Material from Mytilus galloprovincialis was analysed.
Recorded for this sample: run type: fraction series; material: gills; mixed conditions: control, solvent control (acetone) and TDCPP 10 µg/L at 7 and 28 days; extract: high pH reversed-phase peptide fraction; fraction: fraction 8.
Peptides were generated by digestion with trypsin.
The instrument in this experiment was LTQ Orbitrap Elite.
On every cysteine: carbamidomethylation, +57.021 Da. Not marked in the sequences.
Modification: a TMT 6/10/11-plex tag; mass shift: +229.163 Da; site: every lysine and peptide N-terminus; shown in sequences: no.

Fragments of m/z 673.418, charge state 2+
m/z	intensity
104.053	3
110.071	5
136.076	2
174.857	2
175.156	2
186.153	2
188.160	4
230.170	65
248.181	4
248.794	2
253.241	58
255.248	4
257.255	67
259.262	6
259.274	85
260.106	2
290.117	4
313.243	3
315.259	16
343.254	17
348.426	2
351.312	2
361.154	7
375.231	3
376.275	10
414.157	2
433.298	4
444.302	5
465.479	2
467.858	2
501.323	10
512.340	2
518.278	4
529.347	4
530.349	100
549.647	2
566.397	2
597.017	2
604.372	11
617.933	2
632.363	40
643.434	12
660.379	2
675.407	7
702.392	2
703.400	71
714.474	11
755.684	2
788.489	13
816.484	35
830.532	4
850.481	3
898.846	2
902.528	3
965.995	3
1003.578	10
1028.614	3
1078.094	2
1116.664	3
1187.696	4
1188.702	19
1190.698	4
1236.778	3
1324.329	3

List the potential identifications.
ITGMAIPGK
Estimated confidence: 99%

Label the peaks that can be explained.
376.275,y1
433.298,y2
530.349,y3
643.434,y4
714.474,y5
902.528,y7
1003.578,y8
343.254,b1
444.302,b2
501.323,b3
632.363,b4
703.400,b5
816.484,b6
512.340,y3-H2O
315.259,a1
604.372,a4
675.407,a5
788.489,a6
260.106,internal-GMA
290.117,internal-TGM
361.154,internal-TGMA
104.053,imm M
230.170,cleaved tag

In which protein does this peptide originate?
T-complex protein 1 subunit delta (MGAL_10B055591, A0A8B6FRQ3), residues 1274 to 1282.

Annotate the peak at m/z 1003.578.
m/z 1003.578, ion y8, the last 8 residues (TGMAIPGK), charge 1+.

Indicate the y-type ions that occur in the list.
y1, y2, y3, y4, y5, y7 and y8.